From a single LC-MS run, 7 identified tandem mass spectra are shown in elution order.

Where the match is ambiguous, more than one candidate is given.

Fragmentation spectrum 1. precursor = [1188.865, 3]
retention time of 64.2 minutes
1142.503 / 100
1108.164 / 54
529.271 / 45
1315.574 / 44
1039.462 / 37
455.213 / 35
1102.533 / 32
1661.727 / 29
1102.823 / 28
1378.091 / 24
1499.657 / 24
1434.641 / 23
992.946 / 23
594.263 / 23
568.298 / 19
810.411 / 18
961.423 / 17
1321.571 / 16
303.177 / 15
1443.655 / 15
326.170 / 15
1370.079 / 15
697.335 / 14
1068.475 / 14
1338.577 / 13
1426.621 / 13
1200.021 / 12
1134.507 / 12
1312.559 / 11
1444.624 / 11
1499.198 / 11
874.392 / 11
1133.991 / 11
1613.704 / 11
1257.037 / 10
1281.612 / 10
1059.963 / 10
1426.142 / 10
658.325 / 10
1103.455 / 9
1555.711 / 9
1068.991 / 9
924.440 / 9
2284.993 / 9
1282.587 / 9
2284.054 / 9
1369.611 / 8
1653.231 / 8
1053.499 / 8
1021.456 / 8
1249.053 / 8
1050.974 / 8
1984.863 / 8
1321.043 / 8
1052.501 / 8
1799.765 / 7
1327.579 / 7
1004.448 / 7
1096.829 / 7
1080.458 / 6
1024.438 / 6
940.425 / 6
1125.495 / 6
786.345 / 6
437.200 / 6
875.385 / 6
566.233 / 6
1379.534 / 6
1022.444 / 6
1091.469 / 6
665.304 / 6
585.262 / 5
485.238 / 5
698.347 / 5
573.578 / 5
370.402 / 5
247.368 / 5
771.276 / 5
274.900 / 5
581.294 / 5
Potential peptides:
* LEPDLELNQNDPSDGKNNQQGAPESSEEPEQR, 99%
Fragment assignments:
303.177,y2
326.170,int. PDL
437.200,b4-H2O
455.213,b4
485.238,int. ELNQ
529.271,y4
568.298,b5
585.262,y10-H2O²⁺
594.263,y10²⁺
658.325,y5
697.335,b6
786.345,y14²⁺
810.411,b7
874.392,y7
940.425,b17²⁺
961.423,y8
992.946,y18²⁺
1052.501,b19-H2O²⁺
1108.164,y30³⁺
1125.495,b20²⁺
1133.991,y21-NH3²⁺
1142.503,y21²⁺
1200.021,y22²⁺
1257.037,y23²⁺
1281.612,b11
1312.559,y24-NH3²⁺
1315.574,y12
1378.091,y25²⁺
1426.142,y26-NH3²⁺
1426.621,y13-NH3
1434.641,y26²⁺
1443.655,y13
1555.711,y28²⁺
1653.231,y30-NH3²⁺
1661.727,y30²⁺
1799.765,y16
1984.863,y18

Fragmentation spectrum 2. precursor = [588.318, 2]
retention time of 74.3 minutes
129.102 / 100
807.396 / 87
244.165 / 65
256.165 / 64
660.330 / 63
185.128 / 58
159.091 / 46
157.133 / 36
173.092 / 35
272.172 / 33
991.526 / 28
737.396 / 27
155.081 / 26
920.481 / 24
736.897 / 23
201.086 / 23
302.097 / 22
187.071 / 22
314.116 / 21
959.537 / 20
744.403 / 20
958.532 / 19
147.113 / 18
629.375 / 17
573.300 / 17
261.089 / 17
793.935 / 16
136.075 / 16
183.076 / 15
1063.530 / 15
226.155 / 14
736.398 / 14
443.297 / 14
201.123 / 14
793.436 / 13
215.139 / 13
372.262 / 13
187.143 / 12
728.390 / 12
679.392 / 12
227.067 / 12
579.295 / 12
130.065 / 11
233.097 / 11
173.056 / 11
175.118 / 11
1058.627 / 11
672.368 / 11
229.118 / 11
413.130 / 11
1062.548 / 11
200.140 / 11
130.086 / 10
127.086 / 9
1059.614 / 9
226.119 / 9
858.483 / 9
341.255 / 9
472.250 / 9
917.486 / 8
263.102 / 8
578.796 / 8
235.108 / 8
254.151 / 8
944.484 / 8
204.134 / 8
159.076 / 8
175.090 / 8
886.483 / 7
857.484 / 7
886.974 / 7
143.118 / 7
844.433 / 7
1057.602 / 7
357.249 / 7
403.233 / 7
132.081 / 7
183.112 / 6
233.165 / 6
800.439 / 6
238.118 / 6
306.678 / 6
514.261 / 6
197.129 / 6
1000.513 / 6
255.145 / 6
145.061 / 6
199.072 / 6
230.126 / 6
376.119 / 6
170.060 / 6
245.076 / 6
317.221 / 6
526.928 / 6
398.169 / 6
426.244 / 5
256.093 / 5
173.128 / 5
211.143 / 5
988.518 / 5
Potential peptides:
* LAALFSTAEPR, 90%
Fragment assignments:
157.133,a2
175.118,y1
185.128,b2
255.145,y2-NH3
256.165,b3
272.172,y2
403.233,int. AALF
472.250,y4
573.300,y5
660.330,y6
807.396,y7
920.481,y8
991.526,y9
1062.548,y10

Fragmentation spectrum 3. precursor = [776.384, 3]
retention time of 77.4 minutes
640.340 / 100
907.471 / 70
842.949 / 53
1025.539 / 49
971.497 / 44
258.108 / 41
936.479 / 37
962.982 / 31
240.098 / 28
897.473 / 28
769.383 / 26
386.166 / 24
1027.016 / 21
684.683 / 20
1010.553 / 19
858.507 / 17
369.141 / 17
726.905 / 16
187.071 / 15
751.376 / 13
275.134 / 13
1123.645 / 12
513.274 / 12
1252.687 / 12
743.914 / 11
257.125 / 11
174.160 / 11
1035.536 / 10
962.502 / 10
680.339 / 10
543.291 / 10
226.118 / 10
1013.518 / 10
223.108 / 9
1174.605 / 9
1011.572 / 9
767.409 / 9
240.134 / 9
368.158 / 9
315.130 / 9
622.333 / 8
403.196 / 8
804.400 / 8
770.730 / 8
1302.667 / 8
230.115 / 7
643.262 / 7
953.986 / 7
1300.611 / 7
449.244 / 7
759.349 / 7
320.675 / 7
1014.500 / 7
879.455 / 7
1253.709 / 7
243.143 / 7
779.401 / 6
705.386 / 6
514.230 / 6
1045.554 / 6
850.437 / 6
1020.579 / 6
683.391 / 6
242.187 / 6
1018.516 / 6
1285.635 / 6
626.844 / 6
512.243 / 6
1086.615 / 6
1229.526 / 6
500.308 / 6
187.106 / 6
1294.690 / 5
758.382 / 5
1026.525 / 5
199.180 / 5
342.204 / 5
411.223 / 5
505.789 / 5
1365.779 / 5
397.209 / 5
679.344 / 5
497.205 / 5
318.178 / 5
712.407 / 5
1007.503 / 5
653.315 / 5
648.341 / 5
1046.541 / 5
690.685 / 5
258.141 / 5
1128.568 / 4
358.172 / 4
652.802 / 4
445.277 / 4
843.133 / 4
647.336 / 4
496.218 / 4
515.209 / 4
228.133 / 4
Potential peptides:
* AGEQQEMTSLELLKEPPGAGNK, 99%
Fragment assignments:
187.071,int. GE
226.118,int. PGA
230.115,a3
240.098,b3-H2O
242.187,int. LK
243.143,y2-H2O
257.125,int. QQ
258.108,b3
315.130,int. GEQ
318.178,y3
320.675,y7²⁺
358.172,a4
368.158,b4-H2O
369.141,b4-NH3
386.166,b4
449.244,y9²⁺
496.218,b5-H2O
497.205,b5-NH3
505.789,y10²⁺
514.230,b5
515.209,int. EQQE
543.291,y6
626.844,y12²⁺
640.340,y7
643.262,b6
683.391,y13²⁺
690.685,y19³⁺
726.905,y14²⁺
751.376,y8-H2O
769.383,y8
842.949,y16²⁺
879.455,y9-H2O
897.473,y9
907.471,y17²⁺
962.502,y18-H2O²⁺
962.982,y18-NH3²⁺
971.497,y18²⁺
1010.553,y10
1026.525,y19-H2O²⁺
1027.016,y19-NH3²⁺
1035.536,y19²⁺
1123.645,y11
1128.568,y21²⁺
1252.687,y12
1365.779,y13

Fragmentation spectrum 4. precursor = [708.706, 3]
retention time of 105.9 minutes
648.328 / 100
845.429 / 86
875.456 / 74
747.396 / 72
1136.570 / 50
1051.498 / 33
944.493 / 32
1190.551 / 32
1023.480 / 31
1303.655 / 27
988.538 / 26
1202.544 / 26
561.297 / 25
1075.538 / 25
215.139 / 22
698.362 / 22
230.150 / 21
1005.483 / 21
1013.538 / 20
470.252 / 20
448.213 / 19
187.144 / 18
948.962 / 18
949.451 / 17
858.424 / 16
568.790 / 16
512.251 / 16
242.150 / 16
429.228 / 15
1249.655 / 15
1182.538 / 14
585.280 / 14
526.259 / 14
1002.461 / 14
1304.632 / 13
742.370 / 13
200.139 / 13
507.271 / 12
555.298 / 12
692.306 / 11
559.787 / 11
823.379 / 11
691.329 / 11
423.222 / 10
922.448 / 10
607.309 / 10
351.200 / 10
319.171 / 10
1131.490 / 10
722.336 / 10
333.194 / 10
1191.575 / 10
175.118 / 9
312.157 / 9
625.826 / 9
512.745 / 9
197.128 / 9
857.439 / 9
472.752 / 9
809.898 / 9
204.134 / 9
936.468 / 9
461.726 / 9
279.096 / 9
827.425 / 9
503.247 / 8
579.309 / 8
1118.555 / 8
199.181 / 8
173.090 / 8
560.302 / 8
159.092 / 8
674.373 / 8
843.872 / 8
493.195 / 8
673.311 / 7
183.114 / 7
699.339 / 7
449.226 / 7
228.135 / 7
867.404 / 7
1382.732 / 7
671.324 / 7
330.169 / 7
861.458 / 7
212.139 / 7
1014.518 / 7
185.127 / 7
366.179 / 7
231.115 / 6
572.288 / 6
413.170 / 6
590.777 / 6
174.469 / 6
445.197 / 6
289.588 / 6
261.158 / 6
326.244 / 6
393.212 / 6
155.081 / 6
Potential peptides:
* FPHPSQLDTLIQVSIESGR, 99%
Fragment assignments:
175.118,y1
231.115,b4-H2O²⁺
319.171,y3
429.228,y8-H2O²⁺
448.213,y4
461.726,b8²⁺
503.247,b9-H2O²⁺
512.251,b9²⁺
559.787,b10-H2O²⁺
561.297,y5
568.790,b10²⁺
648.328,y6
747.396,y7
857.439,y8-H2O
858.424,y8-NH3
875.456,y8
988.538,y9
1005.483,b9-H2O
1023.480,b9
1118.555,b10-H2O
1136.570,b10
1249.655,b11
Apparently also in the isolation window: TKYDVDTLDMVFLDHWK/3 at m/z 709.34, with b2 230.150, b3 393.212, y3 470.252, y4 585.280, b5 607.309, y5 698.362, b6 722.336, b7 823.379, y6 845.429, b8 936.468, y7 944.493, y8 1075.538, b10 1182.538

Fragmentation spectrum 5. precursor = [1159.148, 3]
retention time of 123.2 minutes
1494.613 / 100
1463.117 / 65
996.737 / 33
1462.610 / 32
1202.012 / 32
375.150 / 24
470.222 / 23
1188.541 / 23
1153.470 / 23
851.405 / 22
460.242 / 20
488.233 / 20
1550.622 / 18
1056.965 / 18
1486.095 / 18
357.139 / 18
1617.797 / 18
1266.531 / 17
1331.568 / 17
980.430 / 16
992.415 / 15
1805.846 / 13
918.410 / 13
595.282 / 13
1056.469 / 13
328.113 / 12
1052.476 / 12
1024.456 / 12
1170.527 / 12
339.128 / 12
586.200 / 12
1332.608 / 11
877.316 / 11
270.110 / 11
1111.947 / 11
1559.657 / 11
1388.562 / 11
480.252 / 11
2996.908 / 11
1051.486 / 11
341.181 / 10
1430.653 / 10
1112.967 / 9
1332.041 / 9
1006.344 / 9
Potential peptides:
* LSGTEPDDEEYQEFEEM(ox)LEHAEGAQDFASR, 90%
Fragment assignments:
328.113,int. PDD
341.181,b4-H2O
375.150,int. SGTE
460.242,a5
470.222,b5-H2O
480.252,y4
488.233,b5
586.200,int. PDDEE
595.282,y5
851.405,y8
918.410,y16²⁺
980.430,y9
1024.456,y18-CH4SO²⁺
1051.486,y10
1056.469,y18²⁺
1056.965,y18²⁺+i
1111.947,y19-NH3²⁺
1153.470,p-NH3³⁺
1170.527,y11-H2O
1188.541,y11
1202.012,y20²⁺
1266.531,y21²⁺
1388.562,y23²⁺
1430.653,y13
1462.610,y25-CH4SO²⁺
1463.117,y25-CH4SO²⁺+i
1486.095,y25-NH3²⁺
1494.613,y25²⁺
1550.622,y26-NH3²⁺

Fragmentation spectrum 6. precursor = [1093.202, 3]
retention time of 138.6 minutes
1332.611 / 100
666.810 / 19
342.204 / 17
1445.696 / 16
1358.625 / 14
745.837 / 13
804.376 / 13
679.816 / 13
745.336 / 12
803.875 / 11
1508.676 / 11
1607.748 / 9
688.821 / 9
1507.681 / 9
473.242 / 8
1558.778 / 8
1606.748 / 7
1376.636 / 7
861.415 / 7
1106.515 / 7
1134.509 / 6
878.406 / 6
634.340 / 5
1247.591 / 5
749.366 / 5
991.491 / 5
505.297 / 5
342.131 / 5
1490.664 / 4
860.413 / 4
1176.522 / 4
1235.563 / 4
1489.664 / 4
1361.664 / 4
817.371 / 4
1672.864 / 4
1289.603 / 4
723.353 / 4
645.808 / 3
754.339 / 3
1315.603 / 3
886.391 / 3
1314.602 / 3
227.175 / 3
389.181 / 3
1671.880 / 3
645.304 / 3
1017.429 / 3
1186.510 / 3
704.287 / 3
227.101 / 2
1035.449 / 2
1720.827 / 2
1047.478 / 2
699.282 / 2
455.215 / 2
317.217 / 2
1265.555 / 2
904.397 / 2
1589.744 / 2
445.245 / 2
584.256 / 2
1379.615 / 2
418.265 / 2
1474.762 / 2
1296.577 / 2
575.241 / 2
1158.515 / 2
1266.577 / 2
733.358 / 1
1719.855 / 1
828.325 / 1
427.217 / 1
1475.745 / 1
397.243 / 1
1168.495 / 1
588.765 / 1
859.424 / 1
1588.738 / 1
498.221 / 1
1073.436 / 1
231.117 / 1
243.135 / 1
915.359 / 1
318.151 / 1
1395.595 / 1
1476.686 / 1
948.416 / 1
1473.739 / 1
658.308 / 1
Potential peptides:
* VLEMPYQGEELSMVILLPEDIEDESTGLK, 99%
Fragment assignments:
227.101,int. PE
227.175,int. IL
231.117,int. MV
243.135,int. LE
317.217,y3
342.131,int. PED
342.204,b3
389.181,int. PYQ
418.265,y4
445.245,a4
455.215,int. LPED
473.242,b4
505.297,y5
575.241,int. PYQGE
584.256,int. PEDIE
634.340,y6
666.810,y12²⁺
699.282,int. PEDIED
704.287,int. PYQGEE
723.353,y13²⁺
733.358,b6
749.366,y7
861.415,b7
878.406,y8
991.491,y9
1047.478,b9
1106.515,y10
1158.515,b10-H2O
1176.522,b10
1235.563,y11
1289.603,b11
1314.602,y12-H2O
1315.603,y12-H2O+i
1332.611,y12
1358.625,b12-H2O
1376.636,b12
1445.696,y13
1489.664,b13-H2O
1490.664,b13-H2O+i
1507.681,b13
1508.676,b13+i
1558.778,y14
1588.738,b14-H2O
1589.744,b14-H2O+i
1606.748,b14
1607.748,b14+i

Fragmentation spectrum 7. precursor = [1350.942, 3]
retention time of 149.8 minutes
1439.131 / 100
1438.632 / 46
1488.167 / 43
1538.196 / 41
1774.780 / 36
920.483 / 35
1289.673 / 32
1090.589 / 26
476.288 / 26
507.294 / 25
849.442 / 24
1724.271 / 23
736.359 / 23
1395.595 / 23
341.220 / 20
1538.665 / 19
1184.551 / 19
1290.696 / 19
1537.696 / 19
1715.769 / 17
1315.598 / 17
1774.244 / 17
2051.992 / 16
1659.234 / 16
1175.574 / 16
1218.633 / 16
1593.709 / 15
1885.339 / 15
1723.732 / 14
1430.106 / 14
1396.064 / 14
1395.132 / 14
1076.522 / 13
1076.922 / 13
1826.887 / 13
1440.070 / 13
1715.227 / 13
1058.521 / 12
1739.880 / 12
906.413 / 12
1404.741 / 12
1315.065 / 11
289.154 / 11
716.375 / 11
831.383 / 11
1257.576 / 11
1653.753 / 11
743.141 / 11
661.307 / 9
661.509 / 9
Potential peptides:
* GILGYTEDQVVSC(cam)DFNSDSHSSTFDAGAGIALNDNFVK, 90%
Fragment assignments:
341.220,b4
507.294,y4
716.375,b7-H2O
736.359,y6
831.383,b8-H2O
849.442,y7
920.483,y8
1058.521,b10-H2O
1076.522,b10
1090.589,y10
1175.574,b11
1218.633,y12
1257.576,y24²⁺
1289.673,y13
1315.065,b24-H2O²⁺
1395.132,y26²⁺
1430.106,y27-NH3²⁺
1438.632,y27²⁺
1439.131,y27²⁺+i
1488.167,y28²⁺
1537.696,b14
1659.234,y31²⁺
1715.227,y32-NH3²⁺
1723.732,y32²⁺
1739.880,y17
1826.887,y18

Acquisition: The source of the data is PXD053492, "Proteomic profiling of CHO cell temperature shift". Taxon: Cricetulus griseus. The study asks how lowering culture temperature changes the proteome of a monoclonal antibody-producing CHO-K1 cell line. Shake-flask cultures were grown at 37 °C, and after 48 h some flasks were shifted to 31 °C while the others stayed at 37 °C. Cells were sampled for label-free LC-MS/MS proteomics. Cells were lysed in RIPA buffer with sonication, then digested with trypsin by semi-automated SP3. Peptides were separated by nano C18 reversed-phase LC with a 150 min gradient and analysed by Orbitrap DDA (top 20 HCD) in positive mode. Sample details: strain: CHO-K1 (monoclonal antibody producing); material: cells; medium: SFM-II; treatment: 37 °C (no shift). Digestion enzyme: trypsin. The fragmentation method was HCD, and the measurements were made on Orbitrap Eclipse.